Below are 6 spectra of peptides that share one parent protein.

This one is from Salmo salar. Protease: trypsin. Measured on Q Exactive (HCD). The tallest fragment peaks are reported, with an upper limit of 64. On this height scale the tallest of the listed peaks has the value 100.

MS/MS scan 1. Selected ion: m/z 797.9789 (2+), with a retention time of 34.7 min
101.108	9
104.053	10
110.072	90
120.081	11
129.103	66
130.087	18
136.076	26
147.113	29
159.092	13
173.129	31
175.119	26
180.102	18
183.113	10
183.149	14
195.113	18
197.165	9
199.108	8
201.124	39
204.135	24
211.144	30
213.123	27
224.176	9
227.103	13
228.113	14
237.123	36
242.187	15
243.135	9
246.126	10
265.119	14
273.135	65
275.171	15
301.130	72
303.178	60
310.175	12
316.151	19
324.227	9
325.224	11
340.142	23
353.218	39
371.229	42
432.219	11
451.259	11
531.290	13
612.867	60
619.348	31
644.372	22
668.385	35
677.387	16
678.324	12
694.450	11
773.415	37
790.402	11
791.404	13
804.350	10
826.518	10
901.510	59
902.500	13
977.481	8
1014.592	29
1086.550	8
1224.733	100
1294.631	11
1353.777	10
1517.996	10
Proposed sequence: KLEPLIKEIVEQR
Reliability: near certain
Alternative assignments: none close
Fragment assignments: a1 (101.108), y1 (175.119), b2-H2O (224.176), b2 (242.187), y2 (303.178), int(PLI) (324.227), b3-H2O (353.218), b3 (371.229), y3 (432.219), y7²⁺ (451.259), y4 (531.290), y10²⁺ (612.867), y5 (644.372), y11-H2O²⁺ (668.385), y11²⁺ (677.387), b6 (694.450), y6 (773.415), y7 (901.510), y8 (1014.592), y10 (1224.733), y11 (1353.777)

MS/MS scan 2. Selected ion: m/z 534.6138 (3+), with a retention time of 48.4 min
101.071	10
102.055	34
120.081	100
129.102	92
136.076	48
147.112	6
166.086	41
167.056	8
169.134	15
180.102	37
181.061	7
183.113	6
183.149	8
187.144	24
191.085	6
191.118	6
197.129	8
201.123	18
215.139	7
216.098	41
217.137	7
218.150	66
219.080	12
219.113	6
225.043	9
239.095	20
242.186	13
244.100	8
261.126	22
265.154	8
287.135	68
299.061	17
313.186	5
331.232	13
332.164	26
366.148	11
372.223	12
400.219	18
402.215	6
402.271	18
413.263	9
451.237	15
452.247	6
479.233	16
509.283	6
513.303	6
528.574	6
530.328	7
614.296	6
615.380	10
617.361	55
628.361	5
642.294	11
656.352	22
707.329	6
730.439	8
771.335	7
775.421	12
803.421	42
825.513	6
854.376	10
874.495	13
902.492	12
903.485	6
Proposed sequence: LM(+15.99)AFYETISQAIKA
Reliability: near certain
Alternative assignments: none close
Fragment assignments: imm(Q) (101.071), imm(E) (102.055), imm(F) (120.081), imm(Y) (136.076), b2-CH4SO (197.129), y2-NH3 (201.123), y2 (218.150), b2 (261.126), int(SQA) (287.135), int(QAI) (313.186), y3 (331.232), b3 (332.164), int(M(+15.99)AF) (366.148), int(ISQA) (400.219), y4 (402.271), a4 (451.237), b4 (479.233), y5-NH3 (513.303), y5 (530.328), a5 (614.296), y6 (617.361), b5 (642.294), y7 (730.439), b6 (771.335), b7-H2O (854.376)

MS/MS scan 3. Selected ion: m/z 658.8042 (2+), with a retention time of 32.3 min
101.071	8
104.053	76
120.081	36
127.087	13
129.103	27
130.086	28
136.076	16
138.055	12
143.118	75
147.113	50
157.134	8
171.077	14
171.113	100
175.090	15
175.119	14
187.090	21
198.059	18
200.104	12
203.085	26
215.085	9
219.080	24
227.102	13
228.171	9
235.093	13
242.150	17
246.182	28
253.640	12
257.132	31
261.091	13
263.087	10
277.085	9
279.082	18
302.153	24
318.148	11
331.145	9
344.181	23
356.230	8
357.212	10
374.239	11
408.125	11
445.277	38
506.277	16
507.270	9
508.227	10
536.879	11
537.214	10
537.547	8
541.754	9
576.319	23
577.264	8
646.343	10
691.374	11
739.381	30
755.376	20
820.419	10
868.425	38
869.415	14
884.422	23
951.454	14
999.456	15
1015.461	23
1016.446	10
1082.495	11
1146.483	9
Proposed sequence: VAMM(+15.99)EYMAQVK
Reliability: very likely
Alternative assignments: VAM(+15.99)MEYMAQVK (long shot)
Localization is not certain.
Fragment assignments (first sequence): imm(Q) (101.071), imm(M) (104.053), y1-H2O (129.103), y1-NH3 (130.086), imm(Y) (136.076), a2 (143.118), y1 (147.113), b2 (171.113), int(AM-CO) (175.090), int(AQ) (200.104), int(AM) (203.085), y2-H2O (228.171), y2 (246.182), int(M(+15.99)E) (277.085), int(MM(+15.99)) (279.082), b3 (302.153), int(MAQ) (331.145), y3-H2O (356.230), y3-NH3 (357.212), y3 (374.239), int(MM(+15.99)E) (408.125), y4 (445.277), y8²⁺ (508.227), y5 (576.319), y6 (739.381), y7 (868.425), y8 (1015.461), y9-CH4SO (1082.495)

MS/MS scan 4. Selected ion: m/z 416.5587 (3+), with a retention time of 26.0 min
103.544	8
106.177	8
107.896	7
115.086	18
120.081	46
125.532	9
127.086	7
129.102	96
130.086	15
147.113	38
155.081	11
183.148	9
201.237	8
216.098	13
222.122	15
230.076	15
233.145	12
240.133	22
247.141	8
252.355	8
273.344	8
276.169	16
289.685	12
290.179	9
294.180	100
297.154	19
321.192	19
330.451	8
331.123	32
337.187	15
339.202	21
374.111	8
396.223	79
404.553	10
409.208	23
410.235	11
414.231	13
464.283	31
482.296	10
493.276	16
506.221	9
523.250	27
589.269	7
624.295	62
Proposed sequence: EKVGPLTNDFK
Reliability: near certain
Alternative assignments: none close
Fragment assignments: imm(F) (120.081), int(GP-CO) (127.086), y1-H2O (129.102), y1-NH3 (130.086), y1 (147.113), int(GP) (155.081), int(TN) (216.098), int(ND) (230.076), b2-H2O (240.133), b5-H2O²⁺ (247.141), y2-H2O (276.169), y2 (294.180), int(TND) (331.123), b3-H2O (339.202), b4-H2O (396.223), y3 (409.208), b4 (414.231), b5-H2O (493.276), y4-NH3 (506.221), y4 (523.250), y5 (624.295)

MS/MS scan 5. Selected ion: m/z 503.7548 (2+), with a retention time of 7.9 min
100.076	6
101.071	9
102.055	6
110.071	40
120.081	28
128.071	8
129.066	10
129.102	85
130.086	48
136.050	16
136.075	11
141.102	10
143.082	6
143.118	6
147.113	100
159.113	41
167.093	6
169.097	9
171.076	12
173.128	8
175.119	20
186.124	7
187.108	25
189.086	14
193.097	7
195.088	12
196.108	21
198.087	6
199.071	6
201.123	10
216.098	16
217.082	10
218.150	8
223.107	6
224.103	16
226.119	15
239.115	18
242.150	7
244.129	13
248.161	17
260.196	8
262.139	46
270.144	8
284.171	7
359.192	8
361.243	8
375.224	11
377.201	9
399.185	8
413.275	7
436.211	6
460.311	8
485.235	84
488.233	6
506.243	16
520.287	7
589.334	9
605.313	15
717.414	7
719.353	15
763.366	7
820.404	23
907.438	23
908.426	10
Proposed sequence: VSTNVEETK
Reliability: near certain
Alternative assignments: none close
Fragment assignments: imm(E) (102.055), y1-H2O (129.102), y1-NH3 (130.086), y1 (147.113), a2 (159.113), b2-H2O (169.097), b2 (187.108), y2 (248.161), b3-H2O (270.144), y3-H2O (359.192), y3 (377.201), y4-H2O (488.233), y4 (506.243), y5 (605.313), y6 (719.353), y7 (820.404), y8 (907.438)

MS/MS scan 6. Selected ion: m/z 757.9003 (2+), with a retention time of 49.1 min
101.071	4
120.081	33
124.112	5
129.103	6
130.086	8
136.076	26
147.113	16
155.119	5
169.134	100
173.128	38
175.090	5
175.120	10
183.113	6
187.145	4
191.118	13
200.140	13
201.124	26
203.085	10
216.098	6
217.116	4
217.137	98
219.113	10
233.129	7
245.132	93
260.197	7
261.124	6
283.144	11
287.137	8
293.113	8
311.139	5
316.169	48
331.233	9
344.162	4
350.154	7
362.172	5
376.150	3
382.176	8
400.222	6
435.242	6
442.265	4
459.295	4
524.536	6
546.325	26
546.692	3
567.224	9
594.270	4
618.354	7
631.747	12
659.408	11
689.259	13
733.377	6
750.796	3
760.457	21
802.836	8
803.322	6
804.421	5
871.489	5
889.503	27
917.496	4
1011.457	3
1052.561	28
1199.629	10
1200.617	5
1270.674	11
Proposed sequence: LMAFYETISQAIK
Reliability: near certain
Alternative assignments: none close
Fragment assignments: imm(Q) (101.071), imm(F) (120.081), y1-H2O (129.103), y1-NH3 (130.086), imm(Y) (136.076), y1 (147.113), int(IS-CO) (173.128), int(MA-CO) (175.090), int(IS-H2O) (183.113), int(AF-CO) (191.118), int(IS) (201.124), int(MA) (203.085), int(SQ) (216.098), a2 (217.137), int(AF) (219.113), b2 (245.132), y2 (260.197), int(FY-CO) (283.144), int(SQA) (287.137), int(YE) (293.113), int(FY) (311.139), b3 (316.169), y3 (331.233), int(MAF) (350.154), int(AFY) (382.176), int(ISQA) (400.222), y4-NH3 (442.265), y4 (459.295), y5 (546.325), y6 (659.408), y7 (760.457), y8-H2O (871.489), y8 (889.503), y9 (1052.561), y10 (1199.629), y11 (1270.674)

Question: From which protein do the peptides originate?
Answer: Apolipoprotein A-I (APOA1, B5XBH3).

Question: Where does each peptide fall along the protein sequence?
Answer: VAMMEYMAQVK (34-44), KLEPLIKEIVEQR (138-150), VSTNVEETK (172-180), EKVGPLTNDFK (225-235), LMAFYETISQAIK (249-261), LMAFYETISQAIKA (249-262).

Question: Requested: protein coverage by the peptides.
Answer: Sequence coverage is 22% (58 of 262 residues).